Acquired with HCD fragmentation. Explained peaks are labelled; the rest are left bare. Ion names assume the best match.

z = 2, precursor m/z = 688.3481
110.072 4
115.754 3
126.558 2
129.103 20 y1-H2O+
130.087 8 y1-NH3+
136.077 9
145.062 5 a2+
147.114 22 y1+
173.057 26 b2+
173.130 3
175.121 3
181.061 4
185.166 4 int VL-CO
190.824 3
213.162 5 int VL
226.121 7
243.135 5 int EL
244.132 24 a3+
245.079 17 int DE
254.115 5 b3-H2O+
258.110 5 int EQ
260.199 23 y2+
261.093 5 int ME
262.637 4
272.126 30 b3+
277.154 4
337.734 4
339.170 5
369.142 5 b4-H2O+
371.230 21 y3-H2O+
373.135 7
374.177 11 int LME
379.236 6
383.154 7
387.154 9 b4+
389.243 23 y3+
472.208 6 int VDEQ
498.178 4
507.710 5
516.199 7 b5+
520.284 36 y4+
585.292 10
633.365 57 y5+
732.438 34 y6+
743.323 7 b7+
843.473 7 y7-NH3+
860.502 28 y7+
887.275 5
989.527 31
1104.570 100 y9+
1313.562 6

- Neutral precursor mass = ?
  1374.682 Da. Working: subtract the proton mass 1.00728 from the m/z, then multiply by 2.

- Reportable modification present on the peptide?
  No modification to report.

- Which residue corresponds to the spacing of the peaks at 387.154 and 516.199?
  The difference is 129.045, which corresponds to glutamate (E), residue mass 129.043.

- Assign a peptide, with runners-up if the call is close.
  DGVDEQVLMELK
Posterior probability: 99%

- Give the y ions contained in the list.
  y1, y2, y3, y4, y5, y6, y7 and y9.

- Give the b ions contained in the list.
  b2, b3, b4, b5 and b7.